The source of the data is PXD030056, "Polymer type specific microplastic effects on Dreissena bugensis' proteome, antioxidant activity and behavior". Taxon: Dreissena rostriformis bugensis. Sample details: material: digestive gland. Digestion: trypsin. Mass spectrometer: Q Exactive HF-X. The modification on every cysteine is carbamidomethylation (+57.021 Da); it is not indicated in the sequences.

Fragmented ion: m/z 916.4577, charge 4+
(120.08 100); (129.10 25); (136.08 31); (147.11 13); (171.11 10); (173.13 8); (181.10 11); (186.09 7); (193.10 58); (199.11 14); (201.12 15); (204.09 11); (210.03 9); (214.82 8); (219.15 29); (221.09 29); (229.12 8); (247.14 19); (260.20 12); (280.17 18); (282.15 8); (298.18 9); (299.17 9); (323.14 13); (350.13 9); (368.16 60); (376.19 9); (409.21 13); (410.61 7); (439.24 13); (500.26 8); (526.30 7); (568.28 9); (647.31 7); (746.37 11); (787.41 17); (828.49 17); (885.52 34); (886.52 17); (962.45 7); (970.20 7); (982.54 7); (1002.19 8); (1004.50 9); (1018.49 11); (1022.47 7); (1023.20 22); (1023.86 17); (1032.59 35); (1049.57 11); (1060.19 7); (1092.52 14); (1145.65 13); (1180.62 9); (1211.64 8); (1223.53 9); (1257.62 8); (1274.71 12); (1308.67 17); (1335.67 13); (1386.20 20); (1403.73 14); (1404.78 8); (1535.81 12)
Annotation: 147.11: y1 +K, 260.20: y2 +I, 828.49: y7, 885.52: y8 +G, 1032.59: y9 +F, 1274.71: y11 +EI, 1403.73: y12 +E, 982.54: y17²⁺, 1023.20: y27³⁺, 221.09: b2 +GY, 368.16: b3 +F, 129.10: y1-H2O, 1022.47: b18-NH3²⁺, 193.10: a2, 171.11: int(PT-CO), 173.13: int(TV-CO), 181.10: int(PT-H2O), 199.11: int(PT), 201.12: int(TV), 219.15: int(FV-CO), 229.12: int(VE), 247.14: int(FV), 280.17: int(PTV-H2O), 298.18: int(PTV), 350.13: int(FSD), 376.19: int(FVE), 120.08: imm(F), 136.08: imm(Y)
Match: GYFVEPTVFSDVKDDM(+15.99)TIAKEEIFGPVMQIIK
Probability: 0.90
PTMs: oxidation on M16
Calculated mass: 3661.8300 Da
Precursor error: -7.7 ppm
Measured neutral mass: 3661.802 Da
Order not fixed by the main ion series: G1-Y2, V4-E5, P6-D15, M16-K20, E22-I23, P26-I30